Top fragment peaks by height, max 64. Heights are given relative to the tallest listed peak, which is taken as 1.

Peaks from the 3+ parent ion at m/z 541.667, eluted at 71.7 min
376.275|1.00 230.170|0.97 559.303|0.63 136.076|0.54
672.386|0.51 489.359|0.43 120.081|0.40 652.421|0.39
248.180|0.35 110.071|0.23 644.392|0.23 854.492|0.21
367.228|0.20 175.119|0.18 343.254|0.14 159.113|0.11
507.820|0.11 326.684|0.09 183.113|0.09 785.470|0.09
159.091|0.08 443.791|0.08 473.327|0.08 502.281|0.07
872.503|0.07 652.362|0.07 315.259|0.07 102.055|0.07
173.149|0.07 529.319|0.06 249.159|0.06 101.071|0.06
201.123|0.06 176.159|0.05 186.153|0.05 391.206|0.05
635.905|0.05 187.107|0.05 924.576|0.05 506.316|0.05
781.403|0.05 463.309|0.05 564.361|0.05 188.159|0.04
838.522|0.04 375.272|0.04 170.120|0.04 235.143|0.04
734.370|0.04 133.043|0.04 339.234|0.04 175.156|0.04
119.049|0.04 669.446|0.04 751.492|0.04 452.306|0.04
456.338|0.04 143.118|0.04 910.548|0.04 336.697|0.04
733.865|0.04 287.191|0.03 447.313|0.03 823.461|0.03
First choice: [TMT6plex]-GGGTGLLSVYLK[TMT6plex]
Assignment confidence: 99%
Mods: a TMT 6/10/11-plex tag on the N-terminus and a TMT 6/10/11-plex tag on K12
Calculated mass: 1621.9809 Da
Explained intensity: 61%
Cleavages seen: 9 of 11
Measured neutral mass: 1621.979 Da
Fragment annotation: y1 (376.275); tag ion (230.170); b5 (559.303); Y immonium (136.076); b6 (672.386); y2 (489.359); y3 (652.421); a6 (644.392); b8-H2O (854.492); internal SV-CO (159.113); internal LS-H2O (183.113); b7 (785.470); b4 (502.281); b8 (872.503); internal LS (201.123); internal SV (187.107); y5 (838.522); y4 (751.492); b1 (287.191)

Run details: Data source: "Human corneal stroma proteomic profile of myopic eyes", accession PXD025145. Species: Homo sapiens. Cross-sectional case-control study comparing the corneal stroma proteome of eyes with low versus high myopia, using lenticules removed during small incision lenticule extraction surgery. Nine eyes per group were pooled into three mixtures per group, labelled with TMT and analysed together in one multiplex split into fractions; key proteins were validated by PRM. Recorded for this sample: run type: fraction series; material: corneal stroma tissue (surgical lenticule); clinical group: myopia; tmt channels: low myopia (3 pools) and high myopia (3 pools); fraction: fraction 14. The peptides result from digestion with trypsin. Spectra were acquired by HCD fragmentation; the instrument was Q Exactive.